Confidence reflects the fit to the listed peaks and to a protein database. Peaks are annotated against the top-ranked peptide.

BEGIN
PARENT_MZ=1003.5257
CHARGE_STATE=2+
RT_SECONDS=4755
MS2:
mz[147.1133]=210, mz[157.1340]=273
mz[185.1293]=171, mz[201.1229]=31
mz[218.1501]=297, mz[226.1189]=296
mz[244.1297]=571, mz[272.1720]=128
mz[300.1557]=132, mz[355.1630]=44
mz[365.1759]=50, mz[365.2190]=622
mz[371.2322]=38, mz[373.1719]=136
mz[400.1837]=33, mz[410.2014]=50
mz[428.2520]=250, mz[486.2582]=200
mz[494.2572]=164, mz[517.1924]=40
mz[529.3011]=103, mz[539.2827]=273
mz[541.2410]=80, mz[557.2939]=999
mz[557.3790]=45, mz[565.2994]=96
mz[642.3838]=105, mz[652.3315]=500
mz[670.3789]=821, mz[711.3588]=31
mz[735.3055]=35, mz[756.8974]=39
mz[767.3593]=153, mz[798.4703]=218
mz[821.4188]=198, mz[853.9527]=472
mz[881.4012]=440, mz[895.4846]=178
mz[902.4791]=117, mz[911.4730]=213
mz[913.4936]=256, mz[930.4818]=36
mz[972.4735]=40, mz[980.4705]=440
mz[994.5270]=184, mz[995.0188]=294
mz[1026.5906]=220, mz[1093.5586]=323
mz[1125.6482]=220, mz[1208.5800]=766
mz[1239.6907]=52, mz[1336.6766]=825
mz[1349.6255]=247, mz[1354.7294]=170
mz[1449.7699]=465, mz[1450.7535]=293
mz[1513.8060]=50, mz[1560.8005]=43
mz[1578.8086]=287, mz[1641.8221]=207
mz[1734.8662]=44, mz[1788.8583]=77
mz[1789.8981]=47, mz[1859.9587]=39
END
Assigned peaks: 147.1133 y1 +K, 218.1501 y2 +A, 365.2190 y3 +F, 494.2572 y4 +E, 565.2994 y5 +A, 652.3315 y6 +S, 767.3593 y7 +D, 881.4012 y8 +N, 980.4705 y9 +V, 1093.5586 y10 +I, 1208.5800 y11 +D, 1336.6766 y12 +K, 1449.7699 y13 +I, 1578.8086 y14 +E, 853.9527 y15++ +K, 911.4730 y16++ +D, 185.1293 b2 +AI, 300.1557 b3 +D, 428.2520 b4 +K, 557.2939 b5 +E, 670.3789 b6 +I, 798.4703 b7 +K, 913.4936 b8 +D, 1026.5906 b9 +I, 1125.6482 b10 +V, 1239.6907 b11 +N, 1354.7294 b12 +D, 756.8974 b14++ +SA, 1641.8221 b15 +E, 821.4188 b15++, 1859.9587 b17 +FA, 930.4818 b17++, 201.1229 y2-NH3, 1560.8005 y14-H2O, 539.2827 b5-H2O, 895.4846 b8-H2O, 157.1340 a2, 529.3011 a5, 642.3838 a6, 994.5270 p-H2O++, 995.0188 p-NH3++, 244.1297 internal-DK, 355.1630 internal-DKE-H2O, 371.2322 internal-KEI, 373.1719 internal-DKE, 486.2582 internal-IDKE
Peptide call: AIDKEIKDIVNDSAEFAK (0.99)
Modifications: none
Precursor error: +0.0 ppm
Backbone bonds with an ion: 16 of 17
Protein match: Pyruvate dehydrogenase E1 component subunit alpha (pdhA, A1B8W4)
Taxon: Paracoccus denitrificans
Observed mass: 2005.037 Da
Stretches of unproven order: A1-I2

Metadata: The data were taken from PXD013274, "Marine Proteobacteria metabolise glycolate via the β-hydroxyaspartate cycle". The sample under study is from Paracoccus denitrificans PD1222. Sample details: strain: PD1222; material: cells; time: mid-exponential phase; extract: SDS lysate, tryptic peptides (SP3). Peptides were produced with trypsin as the protease. The instrument used was Q Exactive.